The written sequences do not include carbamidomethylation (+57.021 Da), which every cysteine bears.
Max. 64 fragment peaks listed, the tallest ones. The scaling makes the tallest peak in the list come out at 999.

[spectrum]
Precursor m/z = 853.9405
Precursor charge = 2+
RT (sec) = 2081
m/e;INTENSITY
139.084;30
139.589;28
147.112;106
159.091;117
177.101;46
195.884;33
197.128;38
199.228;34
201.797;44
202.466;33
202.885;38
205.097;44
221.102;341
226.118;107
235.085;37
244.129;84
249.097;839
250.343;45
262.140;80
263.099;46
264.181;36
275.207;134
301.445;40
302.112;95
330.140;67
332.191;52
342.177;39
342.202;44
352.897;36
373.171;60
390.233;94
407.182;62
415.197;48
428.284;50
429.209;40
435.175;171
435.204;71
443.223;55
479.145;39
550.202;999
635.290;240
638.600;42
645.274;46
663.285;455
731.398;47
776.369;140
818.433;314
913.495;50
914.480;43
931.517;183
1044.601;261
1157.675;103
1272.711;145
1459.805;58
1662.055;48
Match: (-17.03)-QHWDILLSNQVDKK
Confidence: very strong
Mods: cyclisation to pyroglutamate on the N-terminus
Elemental formula: C77H119N21O23
Theoretical neutral mass: 1705.8788 Da
Precursor error: -7.2 ppm
Residues the ladder does not order: Q1-H2, N9-V11
Fragment ions: [(147.112, "y1"), (159.091, "immonium W"), (221.102, "a2"), (244.129, "DK internal"), (249.097, "b2"), (275.207, "y2"), (302.112, "WD internal"), (330.140, "SNQ internal"), (342.177, "NQV internal"), (342.202, "DIL internal"), (390.233, "y3"), (407.182, "a3"), (415.197, "WDI internal"), (429.209, "SNQV internal"), (435.175, "b3"), (443.223, "LSNQ internal"), (550.202, "b4"), (635.290, "a5"), (645.274, "b5-H2O"), (663.285, "b5"), (731.398, "y6"), (776.369, "b6"), (818.433, "y7"), (931.517, "y8"), (1044.601, "y9"), (1157.675, "y10"), (1272.711, "y11")]

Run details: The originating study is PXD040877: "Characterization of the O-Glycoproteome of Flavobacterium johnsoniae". Organism: Flavobacterium johnsoniae UW101. Recorded for this sample: strain: UW101; material: soluble fraction; extract: SDS-PAGE gel bands, trypsin digest. Enzyme used for proteolysis: trypsin. The instrument in this experiment was Orbitrap Fusion Lumos.